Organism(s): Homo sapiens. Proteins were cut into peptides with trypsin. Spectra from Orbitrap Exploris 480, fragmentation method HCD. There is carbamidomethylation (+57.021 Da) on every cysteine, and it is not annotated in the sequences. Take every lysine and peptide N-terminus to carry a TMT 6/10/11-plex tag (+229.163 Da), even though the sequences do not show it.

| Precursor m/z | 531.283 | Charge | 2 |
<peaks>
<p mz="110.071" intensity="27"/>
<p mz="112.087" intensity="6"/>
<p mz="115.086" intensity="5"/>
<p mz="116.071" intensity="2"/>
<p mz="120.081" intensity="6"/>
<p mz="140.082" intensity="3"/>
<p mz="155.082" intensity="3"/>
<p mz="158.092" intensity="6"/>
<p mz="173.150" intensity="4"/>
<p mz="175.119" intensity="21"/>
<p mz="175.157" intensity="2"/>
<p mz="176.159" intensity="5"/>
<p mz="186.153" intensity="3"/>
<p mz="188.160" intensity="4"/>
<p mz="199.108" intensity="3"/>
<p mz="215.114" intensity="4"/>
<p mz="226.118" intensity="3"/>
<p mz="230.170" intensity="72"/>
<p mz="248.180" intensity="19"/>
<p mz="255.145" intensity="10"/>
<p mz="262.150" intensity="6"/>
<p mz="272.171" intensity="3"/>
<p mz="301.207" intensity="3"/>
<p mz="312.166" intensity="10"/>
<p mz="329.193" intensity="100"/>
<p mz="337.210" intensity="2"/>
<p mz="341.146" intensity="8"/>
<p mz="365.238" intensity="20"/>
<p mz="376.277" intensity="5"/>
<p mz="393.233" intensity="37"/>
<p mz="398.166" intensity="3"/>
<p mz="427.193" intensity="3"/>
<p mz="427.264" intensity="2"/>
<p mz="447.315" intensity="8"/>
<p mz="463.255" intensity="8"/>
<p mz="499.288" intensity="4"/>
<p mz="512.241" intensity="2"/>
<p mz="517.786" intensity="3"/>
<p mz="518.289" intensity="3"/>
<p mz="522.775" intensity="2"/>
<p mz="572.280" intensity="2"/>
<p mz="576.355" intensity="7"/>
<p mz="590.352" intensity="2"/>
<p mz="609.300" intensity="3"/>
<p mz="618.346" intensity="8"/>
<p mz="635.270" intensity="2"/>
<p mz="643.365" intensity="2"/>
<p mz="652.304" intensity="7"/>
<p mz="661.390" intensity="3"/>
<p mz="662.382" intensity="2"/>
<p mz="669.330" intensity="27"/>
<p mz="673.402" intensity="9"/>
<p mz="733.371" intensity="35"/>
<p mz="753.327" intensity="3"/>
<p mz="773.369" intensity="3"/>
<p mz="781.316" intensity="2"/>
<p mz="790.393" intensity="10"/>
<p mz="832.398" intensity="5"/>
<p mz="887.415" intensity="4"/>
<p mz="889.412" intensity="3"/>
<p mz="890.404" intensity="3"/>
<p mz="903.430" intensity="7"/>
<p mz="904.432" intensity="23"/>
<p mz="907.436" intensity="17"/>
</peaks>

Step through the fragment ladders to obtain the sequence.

Precursor record: m/z 531.283 | charge 2+ | neutral mass 1060.551 Da.

y ions: C-terminus first, starting mass water plus a proton (19.018):
y1 175.119: +156.101 = R
y2 272.171: +97.052 = P
y3 329.193: +57.022 = G
y5 572.280: +243.087 = a gap that fits D + Q, or E + N, or G + W (order open)
y6 669.330: +97.050 = P
Gap between the last y ion and the whole peptide (MH+): 392.23 = Y with the terminal +229.16

The b ladder begins at 1.007 (a proton) and is read from the N-terminus:
b1 393.233: +392.226 = Y with the terminal +229.16
b3 618.346: +225.113 = a gap that fits P + Q (order open)
b4 733.371: +115.025 = D
b5 790.393: +57.022 = G
MH+ minus water minus the last b ion: 253.16 = a gap that fits P + R (order open)

Joining the ladders at b 618.346 and y 572.280: 128.06 = Q

The matching peptide is YPQDGPR; 1060.550 Da is its calculated mass.

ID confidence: 99%
Ion assignments: 175.119 y(1), 272.171 y(2), 329.193 y(3), 572.280 y(5), 669.330 y(6), 393.233 b(1), 618.346 b(3), 733.371 b(4), 790.393 b(5), 158.092 y(1)-NH3, 255.145 y(2)-NH3, 312.166 y(3)-NH3, 427.193 y(4)-NH3, 652.304 y(6)-NH3, 773.369 b(5)-NH3, 365.238 a(1), 590.352 a(3), 155.082 int(GP), 226.118 int(PQ), 341.146 int(PQD), 398.166 int(PQDG), 112.087 immonium R-NH3, 230.170 tag ion